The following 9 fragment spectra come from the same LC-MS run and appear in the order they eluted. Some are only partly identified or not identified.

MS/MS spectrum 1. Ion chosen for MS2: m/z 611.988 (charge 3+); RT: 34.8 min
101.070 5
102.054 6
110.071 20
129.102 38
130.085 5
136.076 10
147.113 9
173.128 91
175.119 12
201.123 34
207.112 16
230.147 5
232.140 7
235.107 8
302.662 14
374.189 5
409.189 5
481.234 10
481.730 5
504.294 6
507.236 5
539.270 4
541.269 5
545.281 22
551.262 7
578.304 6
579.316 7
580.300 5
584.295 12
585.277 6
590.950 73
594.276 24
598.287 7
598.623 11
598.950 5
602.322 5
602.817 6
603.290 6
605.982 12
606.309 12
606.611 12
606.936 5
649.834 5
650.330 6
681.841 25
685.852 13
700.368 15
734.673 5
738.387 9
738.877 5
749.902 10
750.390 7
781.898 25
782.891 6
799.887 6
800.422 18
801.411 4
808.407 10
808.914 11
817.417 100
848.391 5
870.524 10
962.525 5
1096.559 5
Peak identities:
E immonium	102.054
H immonium	110.071
y1-H2O	129.102
y1-NH3	130.085
Y immonium	136.076
y1	147.113
a2	173.128
b2	201.123
int(AY-CO)	207.112
y2-H2O	230.147
int(AY)	235.107
y15^3	545.281
y16^3	578.304
precursor-H2O^3	605.982
precursor-NH3^3	606.309
y12^2	681.841
y14^2	781.898
y15-H2O^2	808.407
y15-H2O^2 13C	808.914
y15^2	817.417
Leading candidate: TVASLHEGSKEGRAYTK
Estimated confidence: good
Next best: n/a

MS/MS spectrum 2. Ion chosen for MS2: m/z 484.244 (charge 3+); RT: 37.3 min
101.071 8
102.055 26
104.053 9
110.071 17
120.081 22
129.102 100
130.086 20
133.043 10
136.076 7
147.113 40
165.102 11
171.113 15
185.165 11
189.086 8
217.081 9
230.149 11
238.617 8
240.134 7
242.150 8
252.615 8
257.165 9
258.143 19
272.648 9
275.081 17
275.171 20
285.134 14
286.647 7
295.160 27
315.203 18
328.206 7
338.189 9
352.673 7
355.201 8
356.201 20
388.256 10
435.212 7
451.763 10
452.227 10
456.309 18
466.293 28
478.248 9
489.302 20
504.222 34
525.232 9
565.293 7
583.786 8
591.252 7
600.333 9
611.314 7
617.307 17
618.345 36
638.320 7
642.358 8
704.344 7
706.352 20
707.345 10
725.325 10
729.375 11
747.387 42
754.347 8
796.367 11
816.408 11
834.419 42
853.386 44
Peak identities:
Q immonium	101.071
E immonium	102.055
y1-H2O	129.102
y1-NH3	130.086
C(cam) immonium	133.043
y1	147.113
b2	230.149
b5^2	252.615
y2-NH3	258.143
int(GGC(+57.02))	275.081
y2	275.171
b7^2	352.673
y3	388.256
y4	489.302
b5	504.222
y5-H2O	600.333
b6	617.307
y5	618.345
b7	704.344
y6-H2O	729.375
y6	747.387
y7-H2O	816.408
y7	834.419
Leading candidate: TKGGC(+57.02)LSEETIQK
Estimated confidence: firm
Next best: n/a

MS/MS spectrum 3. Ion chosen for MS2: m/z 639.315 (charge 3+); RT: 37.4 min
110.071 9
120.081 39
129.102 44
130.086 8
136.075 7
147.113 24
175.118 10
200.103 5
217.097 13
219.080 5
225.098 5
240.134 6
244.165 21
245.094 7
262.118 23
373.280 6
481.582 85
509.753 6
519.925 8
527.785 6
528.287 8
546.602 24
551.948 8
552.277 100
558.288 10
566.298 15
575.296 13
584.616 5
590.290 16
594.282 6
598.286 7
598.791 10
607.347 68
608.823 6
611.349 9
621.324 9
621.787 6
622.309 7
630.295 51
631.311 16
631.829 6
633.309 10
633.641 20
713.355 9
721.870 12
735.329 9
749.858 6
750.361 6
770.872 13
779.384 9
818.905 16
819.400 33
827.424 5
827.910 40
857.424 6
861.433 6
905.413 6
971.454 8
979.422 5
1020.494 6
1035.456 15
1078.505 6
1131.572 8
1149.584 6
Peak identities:
F immonium	120.081
Y immonium	136.075
y1	175.118
b2-NH3	245.094
b2	262.118
y14^3	552.277
y15^3	590.290
precursor-H2O^3	633.309
precursor-NH3^3	633.641
y14-H2O^2	818.905
y14-NH3^2	819.400
y14^2	827.910
y7	857.424
Leading candidate: FNTNPQFIPDYIYAGR
Estimated confidence: tentative
Next best: FNPNGGGRPGGYGRPQQR via the M+1 peak (speculative)

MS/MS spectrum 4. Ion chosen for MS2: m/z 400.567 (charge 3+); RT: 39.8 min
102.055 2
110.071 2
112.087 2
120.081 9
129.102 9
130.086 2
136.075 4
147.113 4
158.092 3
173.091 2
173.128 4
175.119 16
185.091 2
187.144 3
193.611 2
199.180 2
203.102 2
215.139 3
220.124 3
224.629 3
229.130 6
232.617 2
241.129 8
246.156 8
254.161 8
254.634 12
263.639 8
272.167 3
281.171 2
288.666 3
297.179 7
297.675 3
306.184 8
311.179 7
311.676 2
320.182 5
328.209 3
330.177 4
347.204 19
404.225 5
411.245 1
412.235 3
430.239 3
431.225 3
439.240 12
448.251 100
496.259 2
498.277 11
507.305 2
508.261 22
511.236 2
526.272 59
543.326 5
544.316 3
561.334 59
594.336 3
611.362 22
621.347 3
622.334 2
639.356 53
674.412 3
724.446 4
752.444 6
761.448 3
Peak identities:
R-NH3 immonium	112.087
y1-NH3	158.092
int(TA)	173.091
y1	175.119
int(TT-H2O)	185.091
int(IT-CO)	187.144
int(TT)	203.102
int(IT)	215.139
b4^2	220.124
y4^2	224.629
y2-NH3	229.130
y2	246.156
b2	254.161
b5-H2O^2	254.634
b5^2	263.639
y5-H2O^2	272.167
y5^2	281.171
b3	311.179
b6^2	320.182
y3-NH3	330.177
y3	347.204
a4	411.245
y4-H2O	430.239
y4-NH3	431.225
b4	439.240
y4	448.251
a5	498.277
b5-H2O	508.261
b5	526.272
y5-H2O	543.326
y5	561.334
a6	611.362
b6-H2O	621.347
b6-NH3	622.334
b6	639.356
y6	674.412
a7	724.446
b7	752.444
y7	761.448
Leading candidate: RPGQSLITTAR
Estimated confidence: good
Next best: RPGQSILTTAR (speculative)

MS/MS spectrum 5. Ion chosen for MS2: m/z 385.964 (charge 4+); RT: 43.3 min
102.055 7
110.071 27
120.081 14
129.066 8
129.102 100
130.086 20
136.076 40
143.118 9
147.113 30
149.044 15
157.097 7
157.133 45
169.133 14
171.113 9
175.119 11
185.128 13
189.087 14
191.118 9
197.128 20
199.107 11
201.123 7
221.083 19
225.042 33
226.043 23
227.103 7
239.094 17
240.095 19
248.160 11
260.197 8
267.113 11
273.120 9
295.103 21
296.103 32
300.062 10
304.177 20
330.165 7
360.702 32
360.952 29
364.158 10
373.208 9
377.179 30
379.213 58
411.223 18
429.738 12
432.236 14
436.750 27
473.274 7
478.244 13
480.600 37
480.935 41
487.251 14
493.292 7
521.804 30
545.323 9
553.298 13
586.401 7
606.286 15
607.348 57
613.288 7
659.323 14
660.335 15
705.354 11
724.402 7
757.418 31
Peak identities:
E immonium	102.055
H immonium	110.071
y1-H2O	129.102
y1-NH3	130.086
Y immonium	136.076
y1	147.113
a2	171.113
b2	199.107
y2	248.160
y5^2	304.177
y12^4	360.702
y12^4 13C	360.952
int(PEH)	364.158
y3	411.223
y8-H2O^2	473.274
y12^3	480.600
y12^3 13C	480.935
int(PEHIE)	606.286
y5	607.348
int(PEHIEV)	705.354
Leading candidate: TPEHIEVKPVYTK
Estimated confidence: firm
Next best: n/a

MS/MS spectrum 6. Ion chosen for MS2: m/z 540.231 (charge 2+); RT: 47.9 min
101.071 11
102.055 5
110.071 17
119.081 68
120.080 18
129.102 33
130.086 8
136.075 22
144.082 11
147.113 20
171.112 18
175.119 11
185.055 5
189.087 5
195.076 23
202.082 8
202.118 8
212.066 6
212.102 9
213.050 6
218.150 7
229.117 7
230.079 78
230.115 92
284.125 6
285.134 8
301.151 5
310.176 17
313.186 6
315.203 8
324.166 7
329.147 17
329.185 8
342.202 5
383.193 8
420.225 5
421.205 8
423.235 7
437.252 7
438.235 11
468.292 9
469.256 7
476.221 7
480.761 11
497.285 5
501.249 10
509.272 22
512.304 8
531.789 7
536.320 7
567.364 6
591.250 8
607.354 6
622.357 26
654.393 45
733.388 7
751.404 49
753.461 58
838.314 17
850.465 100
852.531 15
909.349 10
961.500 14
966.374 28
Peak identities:
b2	171.112
y1	175.119
b4	329.185
y3	476.221
y4	591.250
y6	838.314
y7	909.349
y8	966.374
Leading candidate: LGASC(+57.02)DWDR
Estimated confidence: good
Next best: n/a
Apparently also in the isolation window: TQVELAQYK, charge 2, m/z 540.29; its peaks: y1 147.113, b2 230.115, y2 310.176, y3 438.235, y4 509.272, y5 622.357, y7 850.465

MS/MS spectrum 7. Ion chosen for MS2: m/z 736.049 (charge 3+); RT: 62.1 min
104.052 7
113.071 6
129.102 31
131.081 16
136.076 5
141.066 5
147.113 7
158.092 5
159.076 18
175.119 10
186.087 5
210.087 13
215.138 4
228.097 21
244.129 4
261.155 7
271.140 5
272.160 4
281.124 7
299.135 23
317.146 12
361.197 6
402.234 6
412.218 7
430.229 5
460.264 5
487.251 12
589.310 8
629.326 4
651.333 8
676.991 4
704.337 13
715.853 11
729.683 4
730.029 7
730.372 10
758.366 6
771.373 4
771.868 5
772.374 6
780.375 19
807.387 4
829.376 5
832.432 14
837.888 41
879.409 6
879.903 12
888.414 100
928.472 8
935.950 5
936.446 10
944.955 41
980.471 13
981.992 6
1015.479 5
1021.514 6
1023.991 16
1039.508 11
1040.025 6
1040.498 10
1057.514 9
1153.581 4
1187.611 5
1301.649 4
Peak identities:
y1-H2O	129.102
y2^2	131.081
Y immonium	136.076
y1	147.113
b2	244.129
y2	261.155
y4	487.251
y6	629.326
precursor-NH3^3	730.372
y7	758.366
b7	807.387
y9	928.472
b9	1021.514
y19^2	1039.508
y10	1057.514
Leading candidate: KDSEYLATLKEGIEAAPENK
Estimated confidence: firm
Next best: n/a
Apparently also in the isolation window: GTSALTDEENNQIKDEVWR, charge 3, m/z 735.68; its peaks: b2 159.076, y1 175.119, b4 317.146, y2 361.197, b5 430.229, y3 460.264, y4 589.310, y5 704.337, y6 832.432, y9 1187.611, y10 1301.649

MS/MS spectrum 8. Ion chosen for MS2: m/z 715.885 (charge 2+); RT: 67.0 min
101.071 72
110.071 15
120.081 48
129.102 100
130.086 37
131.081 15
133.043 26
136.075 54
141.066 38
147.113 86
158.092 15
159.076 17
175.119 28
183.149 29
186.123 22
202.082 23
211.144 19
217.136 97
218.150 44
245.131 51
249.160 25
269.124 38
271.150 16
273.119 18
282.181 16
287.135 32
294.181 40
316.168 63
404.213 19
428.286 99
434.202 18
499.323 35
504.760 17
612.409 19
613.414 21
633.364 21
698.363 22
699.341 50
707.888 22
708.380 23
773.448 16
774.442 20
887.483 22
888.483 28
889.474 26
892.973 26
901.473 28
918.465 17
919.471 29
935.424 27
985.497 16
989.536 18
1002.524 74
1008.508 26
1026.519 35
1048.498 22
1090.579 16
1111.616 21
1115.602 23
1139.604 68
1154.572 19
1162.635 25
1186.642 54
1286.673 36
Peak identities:
Q immonium	101.071
a2	217.136
b2	245.131
int(TAN-H2O)	269.124
int(TAN)	287.135
b3	316.168
y4	404.213
y9	901.473
y10-NH3	985.497
y10	1002.524
y11	1115.602
y12	1186.642
Leading candidate: MIAITANQAIGAKE
Estimated confidence: good
Next best: n/a

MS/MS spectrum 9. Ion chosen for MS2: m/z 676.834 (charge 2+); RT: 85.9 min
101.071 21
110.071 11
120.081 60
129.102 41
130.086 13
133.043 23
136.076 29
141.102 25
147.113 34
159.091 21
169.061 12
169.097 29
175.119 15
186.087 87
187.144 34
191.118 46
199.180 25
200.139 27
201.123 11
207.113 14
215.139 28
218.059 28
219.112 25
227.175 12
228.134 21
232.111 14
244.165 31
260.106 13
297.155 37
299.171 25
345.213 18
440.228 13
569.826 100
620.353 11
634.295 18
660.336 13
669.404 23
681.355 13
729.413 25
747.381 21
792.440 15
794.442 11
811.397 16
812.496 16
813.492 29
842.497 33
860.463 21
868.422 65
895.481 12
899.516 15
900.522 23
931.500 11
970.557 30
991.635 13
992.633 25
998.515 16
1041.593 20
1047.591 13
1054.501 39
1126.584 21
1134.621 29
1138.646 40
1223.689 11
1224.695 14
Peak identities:
y1-H2O	129.102
y1-NH3	130.086
Y immonium	136.076
y1	147.113
W immonium	159.091
b2-NH3	169.061
b2	186.087
y2-H2O	200.139
y2-NH3	201.123
b3	299.171
y7	811.397
y8	868.422
y9	1054.501
Leading candidate: ANLWGYAEMVAK
Estimated confidence: good
Next best: n/a

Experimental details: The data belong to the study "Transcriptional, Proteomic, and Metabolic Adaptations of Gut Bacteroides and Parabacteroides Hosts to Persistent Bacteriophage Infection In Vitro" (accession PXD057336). Protein cleavage by trypsin. Mass spectrometer: Orbitrap Exploris 480. Fragmentation method: HCD.